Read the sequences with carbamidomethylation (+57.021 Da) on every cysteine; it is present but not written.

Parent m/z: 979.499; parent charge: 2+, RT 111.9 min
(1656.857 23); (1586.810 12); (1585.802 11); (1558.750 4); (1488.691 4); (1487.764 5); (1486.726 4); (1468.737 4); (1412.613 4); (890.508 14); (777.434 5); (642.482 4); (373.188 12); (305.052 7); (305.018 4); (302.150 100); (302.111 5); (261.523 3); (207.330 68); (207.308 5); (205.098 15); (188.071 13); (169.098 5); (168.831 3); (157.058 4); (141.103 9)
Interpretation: LQDGLLHITTCSFVAPW
Assignment confidence: very likely
Runners-up: none in contention
Molecular formula: C90H136N22O25S | Theoretical neutral mass: 1956.9768 Da | Explained intensity: 62% | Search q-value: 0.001 | Species: Homo sapiens
Fragment ions: 302.150 (y2); 1656.857 (b15); 205.098 (y1); 890.508 (b8); 1586.810 (b14 isotope); 373.188 (y3); 1585.802 (b14); 141.103 (AP-CO internal); 169.098 (AP internal); 777.434 (b7); 1468.737 (b13-H2O); 1486.726 (b13)

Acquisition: Species listed for the study: Homo sapiens and Mus musculus. Recorded for this sample: clinical group: no history of neurological disease; material: cerebrospinal fluid. Digestion of the proteins employed trypsin. Note that the data were acquired on Q Exactive with HCD fragmentation.